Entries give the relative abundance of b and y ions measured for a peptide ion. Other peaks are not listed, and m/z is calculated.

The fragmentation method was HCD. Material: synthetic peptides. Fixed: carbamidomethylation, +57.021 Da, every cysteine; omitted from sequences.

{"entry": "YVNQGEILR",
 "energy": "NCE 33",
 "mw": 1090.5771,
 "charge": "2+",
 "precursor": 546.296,
 "mzs": [175.119,263.139,288.203,377.182,401.287,415.230,530.330,587.351,715.410,829.453,928.521],
 "intensities": [100,140,70,40,90,10,50,380,200,1000,130],
 "ann": ["y1+","b2+","y2+","b3+","y3+","y7++","y4+","y5+","y6+","y7+","y8+"]}

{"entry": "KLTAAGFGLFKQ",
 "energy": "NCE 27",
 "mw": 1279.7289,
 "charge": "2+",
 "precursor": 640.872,
 "mzs": [147.076,242.186,275.171,343.234,414.271,422.240,485.308,535.324,542.330,567.837,592.345,689.398,739.414,746.420,796.435,859.504,867.472,938.509,1006.572,1039.557,1134.667,1152.641],
 "intensities": [765,382,823,176,176,353,294,59,88,176,206,176,88,118,353,588,265,265,1000,882,353,382],
 "ann": ["y1+","b2+","y2+","b3+","b4+","y3+","b5+","y4+","b6+","b11++","y5+","b7+","y6+","b8+","y7+","b9+","y8+","y9+","b10+","y10+","b11+","y11+"]}

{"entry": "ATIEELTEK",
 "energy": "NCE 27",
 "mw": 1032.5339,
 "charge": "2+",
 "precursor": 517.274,
 "mzs": [147.113,173.092,276.155,286.176,377.203,415.219,431.232,481.756,490.287,544.261,619.330,748.372,861.456,962.504],
 "intensities": [40,320,40,10,110,30,400,100,90,20,320,1000,930,70],
 "ann": ["y1+","b2+","y2+","b3+","y3+","b4+","y7++","y8++","y4+","b5+","y5+","y6+","y7+","y8+"]}

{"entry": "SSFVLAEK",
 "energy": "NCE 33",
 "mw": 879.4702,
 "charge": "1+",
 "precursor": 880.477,
 "mzs": [147.113,175.071,276.155,322.140,347.193,421.208,460.277,534.292,559.345,605.329,706.413,734.372,793.445],
 "intensities": [233,35,244,1000,628,942,744,279,198,151,93,35,23],
 "ann": ["y1+","b2+","y2+","b3+","y3+","b4+","y4+","b5+","y5+","b6+","y6+","b7+","y7+"]}

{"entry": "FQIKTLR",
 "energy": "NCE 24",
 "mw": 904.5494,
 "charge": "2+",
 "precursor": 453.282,
 "mzs": [175.119,276.134,288.203,315.719,379.748,389.218,389.251,517.346,630.430,731.445,758.488],
 "intensities": [70,710,20,40,140,60,160,450,1000,20,50],
 "ann": ["y1+","b2+","y2+","y5++","y6++","b3+","y3+","y4+","y5+","b6+","y6+"]}

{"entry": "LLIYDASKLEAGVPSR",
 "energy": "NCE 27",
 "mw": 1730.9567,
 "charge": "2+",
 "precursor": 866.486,
 "mzs": [175.119,227.175,340.259,359.204,515.294,557.814,586.331,615.328,618.350,696.859,715.373,753.402,809.944,828.457,904.514,956.552,1017.598,1043.584,1114.621,1146.641,1229.648,1373.767,1392.712,1505.796],
 "intensities": [125,1000,312,1000,125,125,438,188,125,562,500,938,312,625,125,250,125,500,375,125,500,188,500,188],
 "ann": ["y1+","b2+","b3+","y3+","y5+","y11++","y6+","y12++","b5+","y13++","y7+","y14++","y15++","y8+","b8+","y9+","b9+","y10+","y11+","b10+","y12+","b13+","y13+","y14+"]}

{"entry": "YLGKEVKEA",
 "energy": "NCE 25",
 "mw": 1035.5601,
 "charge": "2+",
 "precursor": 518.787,
 "mzs": [219.098,277.155,334.176,347.193,380.714,409.742,437.256,446.261,462.271,474.263,575.304,591.314,690.382,703.398,760.420,818.477,873.504],
 "intensities": [120,430,40,110,250,50,260,90,40,700,120,110,210,50,1000,200,100],
 "ann": ["y2+","b2+","b3+","y3+","y7++","b7++","y8++","y4+","b4+","b8++","y5+","b5+","b6+","y6+","y7+","b7+","y8+"]}

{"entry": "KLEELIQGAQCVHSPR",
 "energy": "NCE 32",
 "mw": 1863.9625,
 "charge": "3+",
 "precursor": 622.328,
 "mzs": [242.186,248.635,272.172,298.169,359.204,371.229,378.185,427.753,442.214,456.263,477.732,491.782,496.263,500.271,506.243,570.272,595.331,613.356,626.814,635.827,683.356,726.440,747.878,753.890,755.362,797.406,812.399,854.498,868.941,883.420,911.520,954.457,982.557,1011.479,1110.615,1139.537,1252.621,1270.646,1369.714],
 "intensities": [169,220,441,68,882,102,102,68,119,153,68,85,1000,119,339,237,424,373,492,68,203,424,186,85,678,85,526,186,373,407,203,153,136,729,102,390,85,85,51],
 "ann": ["b2+","y4++","y2+","y5++","y3+","b3+","y6++","b7++","y7++","b8++","y8++","b9++","y4+","b4+","y9++","y10++","y5+","b5+","y11++","b11++","y12++","b6+","y13++","b13++","y6+","b14++","y14++","b7+","y15++","y7+","b8+","y8+","b9+","y9+","b10+","y10+","y11+","b11+","b12+"]}